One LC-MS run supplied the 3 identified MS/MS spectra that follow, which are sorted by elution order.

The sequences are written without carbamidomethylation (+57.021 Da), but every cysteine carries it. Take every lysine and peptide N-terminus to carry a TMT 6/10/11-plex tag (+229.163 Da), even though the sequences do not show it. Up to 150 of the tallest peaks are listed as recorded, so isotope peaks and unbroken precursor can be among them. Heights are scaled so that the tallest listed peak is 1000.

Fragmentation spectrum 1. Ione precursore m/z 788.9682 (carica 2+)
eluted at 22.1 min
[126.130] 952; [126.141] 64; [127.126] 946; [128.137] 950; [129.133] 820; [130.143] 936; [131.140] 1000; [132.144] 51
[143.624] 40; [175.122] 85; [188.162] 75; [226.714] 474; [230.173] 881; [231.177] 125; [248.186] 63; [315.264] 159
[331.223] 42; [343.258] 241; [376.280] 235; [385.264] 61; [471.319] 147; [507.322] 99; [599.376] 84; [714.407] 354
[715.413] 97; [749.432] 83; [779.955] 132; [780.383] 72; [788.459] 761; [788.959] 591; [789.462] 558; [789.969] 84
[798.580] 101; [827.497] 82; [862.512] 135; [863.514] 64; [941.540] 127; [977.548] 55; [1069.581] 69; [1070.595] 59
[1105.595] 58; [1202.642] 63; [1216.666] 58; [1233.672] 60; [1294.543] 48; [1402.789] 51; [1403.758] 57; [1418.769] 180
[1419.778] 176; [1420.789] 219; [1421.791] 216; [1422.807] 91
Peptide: LQQDLNQMK selected as M+1
Confidence in the match: near certain
Theoretical neutral mass: 1574.8856 Da
Share of listed intensity explained: 83%
Bonds covered: 8 of 8
Assigned peaks: 126.130 -> reporter ion; 127.126 -> reporter ion; 128.137 -> reporter ion; 129.133 -> reporter ion; 130.143 -> reporter ion; 131.140 -> reporter ion; 132.144 -> reporter ion iso1; 230.173 -> intact tag; 231.177 -> intact tag iso1; 315.264 -> a1; 343.258 -> b1; 376.280 -> y1; 471.319 -> b2; 507.322 -> y2; 599.376 -> b3; 714.407 -> b4; 715.413 -> b4 iso1; 749.432 -> y4; 779.955 -> parent-NH3++; 788.459 -> parent++; 788.959 -> parent++ iso1; 789.462 -> parent++ iso2; 789.969 -> parent++ iso3; 827.497 -> b5; 862.512 -> y5; 863.514 -> y5 iso1; 941.540 -> b6; 977.548 -> y6; 1069.581 -> b7; 1070.595 -> b7 iso1; 1105.595 -> y7; 1233.672 -> y8

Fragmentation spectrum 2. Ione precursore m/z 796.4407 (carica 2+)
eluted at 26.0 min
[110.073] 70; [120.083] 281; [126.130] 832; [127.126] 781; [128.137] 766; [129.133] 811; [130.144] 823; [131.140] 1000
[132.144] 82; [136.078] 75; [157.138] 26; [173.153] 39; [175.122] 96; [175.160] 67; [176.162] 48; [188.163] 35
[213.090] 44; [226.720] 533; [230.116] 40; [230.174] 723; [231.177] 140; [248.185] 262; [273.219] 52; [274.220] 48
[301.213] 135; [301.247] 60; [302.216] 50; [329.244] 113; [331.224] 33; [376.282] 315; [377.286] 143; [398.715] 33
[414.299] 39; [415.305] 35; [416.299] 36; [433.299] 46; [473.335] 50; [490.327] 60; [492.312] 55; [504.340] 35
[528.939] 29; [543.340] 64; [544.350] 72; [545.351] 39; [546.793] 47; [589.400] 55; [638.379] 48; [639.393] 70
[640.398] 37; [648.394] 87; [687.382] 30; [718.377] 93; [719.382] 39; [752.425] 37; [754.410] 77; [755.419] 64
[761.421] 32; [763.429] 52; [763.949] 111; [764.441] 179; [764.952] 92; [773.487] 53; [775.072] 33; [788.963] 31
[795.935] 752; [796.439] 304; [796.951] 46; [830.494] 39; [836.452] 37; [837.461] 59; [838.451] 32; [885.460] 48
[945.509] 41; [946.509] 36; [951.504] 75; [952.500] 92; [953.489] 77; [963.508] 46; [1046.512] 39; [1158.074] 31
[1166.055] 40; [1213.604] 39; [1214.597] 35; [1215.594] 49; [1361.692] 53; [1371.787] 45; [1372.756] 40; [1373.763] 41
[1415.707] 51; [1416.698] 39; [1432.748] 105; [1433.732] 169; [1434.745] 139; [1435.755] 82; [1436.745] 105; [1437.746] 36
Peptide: VYFDM(+15.99)TVGGK selected as M+1
Confidence in the match: near certain
Theoretical neutral mass: 1589.8529 Da
Share of listed intensity explained: 62%
Bonds covered: 8 of 9
Protein: Peptidyl-prolyl cis-trans isomerase CYP19-1 (CYP19-1, Q38900)
Assigned peaks: 120.083 -> immonium F; 126.130 -> reporter ion; 127.126 -> reporter ion; 128.137 -> reporter ion; 129.133 -> reporter ion; 130.144 -> reporter ion; 131.140 -> reporter ion; 132.144 -> reporter ion iso1; 136.078 -> immonium Y; 230.174 -> intact tag; 231.177 -> intact tag iso1; 301.247 -> a1; 329.244 -> b1; 376.282 -> y1; 377.286 -> y1 iso1; 433.299 -> y2; 490.327 -> y3; 492.312 -> b2; 589.400 -> y4; 639.393 -> b3; 640.398 -> b3 iso1; 754.410 -> b4; 755.419 -> b4 iso1; 763.949 -> parent-CH4SO++; 764.441 -> parent-CH4SO++ iso1; 764.952 -> parent-CH4SO++ iso2; 773.487 -> y6-CH4SO; 837.461 -> y6; 838.451 -> y6 iso1; 952.500 -> y7; 953.489 -> y7 iso1; 1215.594 -> b9

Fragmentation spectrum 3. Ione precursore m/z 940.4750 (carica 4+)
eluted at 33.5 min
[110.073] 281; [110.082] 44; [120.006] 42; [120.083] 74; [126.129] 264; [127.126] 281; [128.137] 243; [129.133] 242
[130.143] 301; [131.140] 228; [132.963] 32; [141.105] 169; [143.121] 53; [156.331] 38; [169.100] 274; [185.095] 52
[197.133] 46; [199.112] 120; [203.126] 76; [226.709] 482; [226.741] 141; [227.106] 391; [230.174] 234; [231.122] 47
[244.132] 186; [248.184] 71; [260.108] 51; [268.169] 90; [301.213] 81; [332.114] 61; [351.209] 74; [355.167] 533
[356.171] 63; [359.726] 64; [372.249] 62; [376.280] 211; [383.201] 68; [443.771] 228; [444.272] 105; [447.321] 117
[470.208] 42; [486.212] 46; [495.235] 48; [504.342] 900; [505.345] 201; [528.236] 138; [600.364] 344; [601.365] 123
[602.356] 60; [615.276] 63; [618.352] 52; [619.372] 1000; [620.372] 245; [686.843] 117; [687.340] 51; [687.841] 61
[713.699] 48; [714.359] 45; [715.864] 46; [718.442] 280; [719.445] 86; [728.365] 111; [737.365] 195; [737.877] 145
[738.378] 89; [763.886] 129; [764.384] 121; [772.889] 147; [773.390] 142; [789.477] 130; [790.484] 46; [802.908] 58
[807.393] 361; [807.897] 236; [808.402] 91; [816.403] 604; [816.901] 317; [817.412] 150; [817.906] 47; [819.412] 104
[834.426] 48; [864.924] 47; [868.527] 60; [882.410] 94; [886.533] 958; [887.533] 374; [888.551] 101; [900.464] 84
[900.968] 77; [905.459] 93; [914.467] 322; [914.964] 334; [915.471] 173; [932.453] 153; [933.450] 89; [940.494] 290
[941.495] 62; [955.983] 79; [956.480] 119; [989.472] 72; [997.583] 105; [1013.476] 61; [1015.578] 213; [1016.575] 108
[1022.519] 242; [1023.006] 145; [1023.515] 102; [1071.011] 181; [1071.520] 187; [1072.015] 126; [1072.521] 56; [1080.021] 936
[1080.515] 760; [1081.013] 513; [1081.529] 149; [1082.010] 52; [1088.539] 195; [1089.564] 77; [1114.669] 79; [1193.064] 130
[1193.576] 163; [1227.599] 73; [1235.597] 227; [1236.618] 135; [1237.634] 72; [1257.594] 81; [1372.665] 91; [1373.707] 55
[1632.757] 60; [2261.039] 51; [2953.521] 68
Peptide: AAIDGCDGVFHTASPVTDDPEQMVEPAVN(+0.98)GAK selected as M+1
Confidence in the match: very likely
Theoretical neutral mass: 3756.8017 Da
Share of listed intensity explained: 87%
Bonds covered: 25 of 31
Assigned peaks: 110.073 -> immonium H; 120.083 -> immonium F; 126.129 -> reporter ion; 127.126 -> reporter ion; 128.137 -> reporter ion; 129.133 -> reporter ion; 130.143 -> reporter ion; 131.140 -> reporter ion; 141.105 -> internal PA-CO; 169.100 -> internal PA; 185.095 -> internal SP; 197.133 -> internal PV; 199.112 -> internal PE-CO; 203.126 -> internal MV-CO; 227.106 -> internal PE; 230.174 -> intact tag; 231.122 -> internal MV; 260.108 -> internal QM; 268.169 -> internal PAV; 301.213 -> b1; 332.114 -> internal TDD; 351.209 -> y5-NH3++; 355.167 -> internal PEQ; 356.171 -> internal PEQ iso1; 359.726 -> y5++; 372.249 -> b2; 376.280 -> y1; 383.201 -> internal PAVN(+0.98); 443.771 -> y7++; 444.272 -> y7++ iso1; 447.321 -> y2; 486.212 -> internal PEQM; 504.342 -> y3; 505.345 -> y3 iso1; 528.236 -> internal PVTDD; 600.364 -> b4; 601.365 -> y4-H2O; 602.356 -> y4-NH3; 619.372 -> y4; 620.372 -> y4 iso1; 686.843 -> b11++; 687.340 -> b11++ iso1; 687.841 -> b11++ iso2; 718.442 -> y5; 719.445 -> y5 iso1; 728.365 -> b12-H2O++; 737.365 -> b12++; 737.877 -> b12++ iso1; 738.378 -> b12++ iso2; 763.886 -> b13-H2O++; 764.384 -> b13-H2O++ iso1; 772.889 -> b13++; 773.390 -> b13++ iso1; 789.477 -> y6; 790.484 -> y6 iso1; 807.393 -> b14-H2O++; 807.897 -> b14-H2O++ iso1; 808.402 -> b14-H2O++ iso2; 816.403 -> b14++; 816.901 -> b14++ iso1; 817.412 -> b14++ iso2; 817.906 -> b14++ iso3; 864.924 -> b15++; 886.533 -> y7; 887.533 -> y7 iso1; 888.551 -> y7 iso2; 905.459 -> b16-H2O++; 914.467 -> b16++; 914.964 -> b16++ iso1; 915.471 -> b16++ iso2; 932.453 -> b7; 933.450 -> b7 iso1; 955.983 -> b17-H2O++; 956.480 -> b17-H2O++ iso1; 989.472 -> b8; 997.583 -> y8-H2O; 1015.578 -> y8; 1016.575 -> y8 iso1; 1022.519 -> b18++; 1023.006 -> b18++ iso1; 1023.515 -> b18++ iso2; 1071.011 -> b19-H2O++; 1071.520 -> b19-H2O++ iso1; 1072.015 -> b19-H2O++ iso2; 1072.521 -> b19-H2O++ iso3; 1080.021 -> b19++; 1080.515 -> b19++ iso1; 1081.013 -> b19++ iso2; 1081.529 -> b19++ iso3; 1088.539 -> b9; 1114.669 -> y9; 1193.064 -> b21++; 1193.576 -> b21++ iso1; 1235.597 -> b10; 1236.618 -> b10 iso1; 1237.634 -> b10 iso2; 1372.665 -> b11

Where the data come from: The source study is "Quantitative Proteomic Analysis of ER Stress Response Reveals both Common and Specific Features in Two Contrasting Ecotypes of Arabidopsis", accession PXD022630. Sampled organism(s): Arabidopsis thaliana. Sample details: material: whole seedlings. Digested with trypsin. Note that the data were acquired on Q Exactive with HCD fragmentation.